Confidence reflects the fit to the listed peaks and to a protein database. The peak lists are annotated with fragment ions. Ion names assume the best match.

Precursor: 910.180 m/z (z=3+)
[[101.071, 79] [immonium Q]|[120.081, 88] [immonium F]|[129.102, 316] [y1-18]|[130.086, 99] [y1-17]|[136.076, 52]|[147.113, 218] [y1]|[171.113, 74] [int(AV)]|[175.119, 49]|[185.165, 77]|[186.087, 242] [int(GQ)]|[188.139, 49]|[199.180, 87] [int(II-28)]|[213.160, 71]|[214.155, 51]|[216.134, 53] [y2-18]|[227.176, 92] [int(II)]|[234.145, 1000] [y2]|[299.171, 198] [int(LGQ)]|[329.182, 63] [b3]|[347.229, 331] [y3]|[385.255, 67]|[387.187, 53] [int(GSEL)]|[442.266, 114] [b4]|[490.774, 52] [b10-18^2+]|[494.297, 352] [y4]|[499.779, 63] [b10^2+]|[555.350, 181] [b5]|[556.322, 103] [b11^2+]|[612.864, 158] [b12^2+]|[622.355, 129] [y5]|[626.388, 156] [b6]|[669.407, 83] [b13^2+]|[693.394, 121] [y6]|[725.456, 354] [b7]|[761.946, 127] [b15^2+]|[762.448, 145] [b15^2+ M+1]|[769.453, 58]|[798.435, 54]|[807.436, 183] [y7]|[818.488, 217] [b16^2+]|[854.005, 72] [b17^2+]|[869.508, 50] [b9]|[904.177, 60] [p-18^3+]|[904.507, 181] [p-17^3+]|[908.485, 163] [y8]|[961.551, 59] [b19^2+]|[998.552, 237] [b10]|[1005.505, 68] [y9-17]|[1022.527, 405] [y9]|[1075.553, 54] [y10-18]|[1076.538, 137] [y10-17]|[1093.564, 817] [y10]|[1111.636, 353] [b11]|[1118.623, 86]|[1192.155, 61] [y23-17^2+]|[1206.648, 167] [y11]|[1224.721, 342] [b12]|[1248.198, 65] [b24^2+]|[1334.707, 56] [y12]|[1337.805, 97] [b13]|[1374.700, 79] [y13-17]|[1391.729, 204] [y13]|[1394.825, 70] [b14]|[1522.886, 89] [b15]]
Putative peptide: KAEIIAVGSELLLGQIANTNAQFISK 99%
Mods: none
Chemical formula: C122H206N32O38
Share of listed intensity explained: 94%
From protein: Putative competence-damage inducible protein (cinA, P46323)
Position in protein: 6-31
Order not shown by the fragments: K1-E3, G8-S9

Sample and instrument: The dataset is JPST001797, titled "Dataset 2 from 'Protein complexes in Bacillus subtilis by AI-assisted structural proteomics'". The biological material was derived from Bacillus subtilis subsp. subtilis str. 168. Conditions of this sample: strain: 168; material: cell debris (insoluble fraction); treatment: in-cell crosslinking with DSSO; fraction: SCX 7, SEC 7. Proteins were digested with trypsin. Run on Q Exactive HF.